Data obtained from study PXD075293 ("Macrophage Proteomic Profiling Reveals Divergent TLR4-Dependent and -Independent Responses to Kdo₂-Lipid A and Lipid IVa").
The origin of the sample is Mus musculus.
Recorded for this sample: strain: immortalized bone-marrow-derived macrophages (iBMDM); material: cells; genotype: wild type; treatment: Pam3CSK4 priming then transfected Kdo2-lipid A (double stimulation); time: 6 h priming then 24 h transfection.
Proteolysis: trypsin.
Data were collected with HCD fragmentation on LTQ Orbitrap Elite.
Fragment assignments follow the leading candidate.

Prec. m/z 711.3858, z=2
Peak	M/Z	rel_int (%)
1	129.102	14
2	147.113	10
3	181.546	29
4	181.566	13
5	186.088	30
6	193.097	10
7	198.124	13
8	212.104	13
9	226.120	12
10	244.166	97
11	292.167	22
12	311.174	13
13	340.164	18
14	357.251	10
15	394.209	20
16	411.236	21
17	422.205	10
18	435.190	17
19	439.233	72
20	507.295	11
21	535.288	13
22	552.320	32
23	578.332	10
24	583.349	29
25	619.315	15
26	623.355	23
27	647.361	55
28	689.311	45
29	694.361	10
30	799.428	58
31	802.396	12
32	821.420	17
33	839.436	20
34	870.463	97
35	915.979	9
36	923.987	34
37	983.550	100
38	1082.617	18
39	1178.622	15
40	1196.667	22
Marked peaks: 147.113 -> y1+ +K; 244.166 -> y2+ +P; 357.251 -> y3+ +I; 583.349 -> y5+ +PE; 799.428 -> y7+ +SE; 870.463 -> y8+ +A; 983.550 -> y9+ +L; 1082.617 -> y10+ +V; 1196.667 -> y11+ +N; 647.361 -> y12++ +P; 226.120 -> b2+ +(+57.02)-AP; 340.164 -> b3+ +N; 439.233 -> b4+ +V; 552.320 -> b5+ +L; 623.355 -> b6+ +A; 839.436 -> b8+ +SE; 1178.622 -> b11+ +PEI; 129.102 -> y1-H2O+; 422.205 -> b4-NH3+; 535.288 -> b5-NH3+; 821.420 -> b8-H2O+; 198.124 -> a2+; 411.236 -> a4+; 212.104 -> internal PN; 311.174 -> internal PNV
Ranking: {"(+57.02)-APNVLASEPEIPK": 0.70}
Measured neutral mass: 1420.757 Da